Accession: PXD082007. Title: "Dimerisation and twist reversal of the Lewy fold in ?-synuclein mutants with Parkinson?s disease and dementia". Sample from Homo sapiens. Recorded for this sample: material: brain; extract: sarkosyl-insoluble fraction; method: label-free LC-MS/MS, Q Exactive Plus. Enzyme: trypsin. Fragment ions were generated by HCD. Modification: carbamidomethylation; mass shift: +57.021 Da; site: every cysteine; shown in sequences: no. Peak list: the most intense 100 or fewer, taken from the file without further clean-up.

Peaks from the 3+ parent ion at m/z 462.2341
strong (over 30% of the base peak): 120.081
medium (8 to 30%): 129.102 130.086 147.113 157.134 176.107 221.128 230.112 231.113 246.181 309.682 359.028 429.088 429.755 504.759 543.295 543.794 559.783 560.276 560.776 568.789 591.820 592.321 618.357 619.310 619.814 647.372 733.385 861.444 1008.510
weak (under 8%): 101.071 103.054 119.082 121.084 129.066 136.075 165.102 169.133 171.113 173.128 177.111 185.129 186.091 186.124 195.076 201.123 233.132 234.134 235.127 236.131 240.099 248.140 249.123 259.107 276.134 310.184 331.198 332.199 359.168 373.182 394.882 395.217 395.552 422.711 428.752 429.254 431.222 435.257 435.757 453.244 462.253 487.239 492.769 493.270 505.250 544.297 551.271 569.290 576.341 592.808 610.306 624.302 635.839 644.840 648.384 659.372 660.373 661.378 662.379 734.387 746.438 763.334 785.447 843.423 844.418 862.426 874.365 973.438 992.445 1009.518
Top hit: FTQFQDSREVK, 0.99
Modifications: none
Chemical formula: C61H93N17O20
Monoisotopic mass: 1383.6783 Da
Mass error: +1.6 ppm
Intensity explained: 56%
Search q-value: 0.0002
Protein's organism: Homo sapiens
Fragment ions: imm Q = 101.071, imm F = 120.081, imm F iso1 = 121.084, y1-H2O = 129.102, y1-NH3 = 130.086, y1 = 147.113, a2 = 221.128, internal-TQ = 230.112, b2-H2O = 231.113, y2 = 246.181, internal-QF-CO = 248.140, b2 = 249.123, internal-QF = 276.134, y5 2+ = 309.682, y5 2+ iso1 = 310.184, b3-H2O = 359.168, internal-SRE = 373.182, y7-NH3 2+ = 422.711, y7 2+ = 431.222, y8 2+ = 504.759, y9-H2O 2+ = 559.783, y9-NH3 2+ = 560.276, y9-NH3 2+ iso1 = 560.776, y9 2+ = 568.789, y9 2+ iso1 = 569.290, y10-H2O 2+ = 610.306, y5 = 618.357, y10 2+ = 619.310, y10 2+ iso1 = 619.814, y6 = 733.385, y6 iso1 = 734.387, y7-H2O = 843.423, y7-NH3 = 844.418, y7 = 861.444, y8 = 1008.510, y8 iso1 = 1009.518